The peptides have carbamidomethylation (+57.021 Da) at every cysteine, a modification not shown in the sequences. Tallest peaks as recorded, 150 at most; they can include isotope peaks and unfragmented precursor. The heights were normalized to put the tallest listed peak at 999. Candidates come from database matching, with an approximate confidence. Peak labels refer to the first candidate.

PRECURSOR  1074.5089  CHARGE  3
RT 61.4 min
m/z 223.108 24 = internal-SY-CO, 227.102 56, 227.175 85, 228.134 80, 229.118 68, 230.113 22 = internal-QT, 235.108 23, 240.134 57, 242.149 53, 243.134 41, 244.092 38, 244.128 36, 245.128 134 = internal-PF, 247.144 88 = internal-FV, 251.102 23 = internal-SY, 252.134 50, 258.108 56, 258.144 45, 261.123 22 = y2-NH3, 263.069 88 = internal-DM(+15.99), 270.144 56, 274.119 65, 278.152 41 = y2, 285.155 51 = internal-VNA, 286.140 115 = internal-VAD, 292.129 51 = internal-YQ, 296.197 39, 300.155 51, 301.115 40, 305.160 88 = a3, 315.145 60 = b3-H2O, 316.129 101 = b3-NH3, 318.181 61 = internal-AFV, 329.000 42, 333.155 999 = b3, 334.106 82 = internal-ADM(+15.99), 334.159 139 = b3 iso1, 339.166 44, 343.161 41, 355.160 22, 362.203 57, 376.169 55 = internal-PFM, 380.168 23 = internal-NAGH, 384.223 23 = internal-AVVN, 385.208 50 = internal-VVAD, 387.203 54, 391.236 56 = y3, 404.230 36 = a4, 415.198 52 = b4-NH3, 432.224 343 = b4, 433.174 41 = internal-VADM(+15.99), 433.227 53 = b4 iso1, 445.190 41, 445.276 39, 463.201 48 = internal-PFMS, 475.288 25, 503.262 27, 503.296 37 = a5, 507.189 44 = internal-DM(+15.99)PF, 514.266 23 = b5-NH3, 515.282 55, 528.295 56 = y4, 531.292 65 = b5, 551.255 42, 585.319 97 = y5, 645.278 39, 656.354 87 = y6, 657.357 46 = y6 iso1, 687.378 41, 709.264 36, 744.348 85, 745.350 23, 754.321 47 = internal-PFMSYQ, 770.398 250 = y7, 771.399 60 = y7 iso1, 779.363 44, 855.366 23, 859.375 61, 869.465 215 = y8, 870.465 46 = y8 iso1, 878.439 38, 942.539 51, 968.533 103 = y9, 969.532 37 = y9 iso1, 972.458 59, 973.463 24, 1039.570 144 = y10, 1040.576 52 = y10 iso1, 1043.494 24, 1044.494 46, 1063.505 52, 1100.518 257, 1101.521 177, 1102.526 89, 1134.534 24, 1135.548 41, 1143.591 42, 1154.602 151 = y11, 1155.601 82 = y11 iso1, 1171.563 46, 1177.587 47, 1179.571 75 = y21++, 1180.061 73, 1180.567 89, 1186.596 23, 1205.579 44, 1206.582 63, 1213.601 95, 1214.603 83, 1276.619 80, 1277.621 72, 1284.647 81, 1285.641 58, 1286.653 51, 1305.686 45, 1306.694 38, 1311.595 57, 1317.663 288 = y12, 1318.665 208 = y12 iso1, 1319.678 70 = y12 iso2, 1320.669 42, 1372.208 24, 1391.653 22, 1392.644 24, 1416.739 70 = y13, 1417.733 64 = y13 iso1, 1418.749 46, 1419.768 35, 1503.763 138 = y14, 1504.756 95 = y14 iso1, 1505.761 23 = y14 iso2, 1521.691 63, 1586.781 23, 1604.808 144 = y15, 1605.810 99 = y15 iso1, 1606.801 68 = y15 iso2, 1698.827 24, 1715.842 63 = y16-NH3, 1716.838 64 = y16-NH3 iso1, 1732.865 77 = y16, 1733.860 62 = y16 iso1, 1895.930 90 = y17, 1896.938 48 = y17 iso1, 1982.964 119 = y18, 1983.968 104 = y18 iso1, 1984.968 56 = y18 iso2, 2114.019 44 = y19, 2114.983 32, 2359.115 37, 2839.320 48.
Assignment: NAFVVADM(+15.99)PFMSYQTSVYDAVVNAGHLMK
Estimated probability: 98%
Modified residues: oxidation on M8
Calculated mass: 3220.5032 Da
Error: +0.5 ppm
Protein match: 3-methyl-2-oxobutanoate hydroxymethyltransferase (panB, C7GCJ1)
Position in protein: 79-107
Organism: Roseburia intestinalis
Neutral mass: 3220.505 Da
Order taken from the database: N1-F3, A6-M8, P9-F10, M28-K29

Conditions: The sample is from Roseburia intestinalis L1-82. Sample details: strain: L1-82; genome: PRJNA30005; medium: YCFA with 0.5% glucose; time: mid-exponential phase. For digestion, trypsin was used. Acquisition details: instrument Q Exactive, fragmentation HCD.